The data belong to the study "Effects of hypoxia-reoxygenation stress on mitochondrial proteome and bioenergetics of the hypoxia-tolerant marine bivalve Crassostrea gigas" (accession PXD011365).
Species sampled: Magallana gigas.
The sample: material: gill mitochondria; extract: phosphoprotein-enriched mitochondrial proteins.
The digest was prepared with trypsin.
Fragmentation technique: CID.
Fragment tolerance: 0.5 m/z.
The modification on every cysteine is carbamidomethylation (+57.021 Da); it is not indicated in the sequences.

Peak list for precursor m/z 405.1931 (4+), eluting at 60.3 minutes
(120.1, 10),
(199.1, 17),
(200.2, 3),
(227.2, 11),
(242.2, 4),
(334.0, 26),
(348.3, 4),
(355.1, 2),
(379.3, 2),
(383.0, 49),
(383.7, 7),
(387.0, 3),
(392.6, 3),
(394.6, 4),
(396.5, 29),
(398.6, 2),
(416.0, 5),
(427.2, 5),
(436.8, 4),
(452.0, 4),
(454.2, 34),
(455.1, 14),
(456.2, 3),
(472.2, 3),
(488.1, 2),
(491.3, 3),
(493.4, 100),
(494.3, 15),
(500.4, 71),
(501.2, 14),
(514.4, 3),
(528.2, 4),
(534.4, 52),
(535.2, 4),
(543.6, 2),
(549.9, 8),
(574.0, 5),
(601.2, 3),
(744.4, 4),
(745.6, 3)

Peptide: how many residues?
Peptide length = 13 residues.

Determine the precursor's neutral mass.
It comes to 1616.743 Da, via (m/z − 1.00728) × 4.

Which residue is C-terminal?
That is arginine (R).

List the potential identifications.
QEDVFPDRDHFGR
Confidence: high
Runners-up: n/a

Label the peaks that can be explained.
120.1 is imm. F, 334.0 is y8+++, 355.1 is b3-H2O, 379.3 is y3, 383.0 is y9+++, 454.2 is y11+++ or b4-H2O, 472.2 is b4, 500.4 is y8++, 574.0 is y9++, 601.2 is b5-H2O

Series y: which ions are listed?
y3, y8 and y9.

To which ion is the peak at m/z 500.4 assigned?
The peak at m/z 500.4 is assigned to y8++, which represents the last 8 residues (PDRDHFGR), charge 2+.

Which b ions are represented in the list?
b4.

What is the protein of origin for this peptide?
methylcrotonoyl-CoA carboxylase (A0A8W8NWY2), residues 179 to 191 (shared; other genes: 4).